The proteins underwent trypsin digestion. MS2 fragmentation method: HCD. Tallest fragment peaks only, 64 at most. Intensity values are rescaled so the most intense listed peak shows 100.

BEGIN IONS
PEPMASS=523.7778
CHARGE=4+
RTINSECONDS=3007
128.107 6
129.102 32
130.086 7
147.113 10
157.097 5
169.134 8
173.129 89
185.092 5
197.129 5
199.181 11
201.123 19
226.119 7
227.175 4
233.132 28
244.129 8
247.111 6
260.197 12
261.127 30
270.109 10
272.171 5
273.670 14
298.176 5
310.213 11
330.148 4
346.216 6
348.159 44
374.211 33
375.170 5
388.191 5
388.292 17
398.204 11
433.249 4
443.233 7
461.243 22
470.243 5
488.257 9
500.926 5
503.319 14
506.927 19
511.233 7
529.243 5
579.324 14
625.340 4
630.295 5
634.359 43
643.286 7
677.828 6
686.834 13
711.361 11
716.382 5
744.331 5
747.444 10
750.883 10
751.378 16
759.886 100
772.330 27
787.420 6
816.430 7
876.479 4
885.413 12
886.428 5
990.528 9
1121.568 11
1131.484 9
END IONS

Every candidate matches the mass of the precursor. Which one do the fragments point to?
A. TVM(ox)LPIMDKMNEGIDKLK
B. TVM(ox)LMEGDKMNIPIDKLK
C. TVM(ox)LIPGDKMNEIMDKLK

The answer is C. Looking at matched b and y ions, we get 9 for A, 9 for B and 17 for C.

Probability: 0.99
Identified fragments: 147.11 is y1 | 260.20 is y2 | 388.29 is y3 | 503.32 is y4 | 634.36 is y5 | 747.44 is y6 | 876.48 is y7 | 990.53 is y8 | 1121.57 is y9 | 625.34 is y10(2+) | 711.36 is y12(2+) | 759.89 is y13(2+) | 506.93 is y13(3+) | 816.43 is y14(2+) | 201.12 is b2 | 348.16 is b3 | 461.24 is b4 | 129.10 is y1-H2O | 130.09 is y1-NH3 | 750.88 is y13-H2O(2+) | 751.38 is y13-NH3(2+) | 330.15 is b3-H2O | 443.23 is b4-H2O | 173.13 is a2 | 433.25 is a4 | 199.18 is LI-CO internal | 227.18 is LI internal | 233.13 is M(ox)L-CO internal | 244.13 is DK internal | 247.11 is VM(ox) internal | 261.13 is M(ox)L internal | 270.11 is PGD internal | 374.21 is M(ox)LI internal | 375.17 is DKM internal | 398.20 is PGDK internal | 488.26 is IMDK internal | 529.24 is PGDKM internal | 643.29 is PGDKMN internal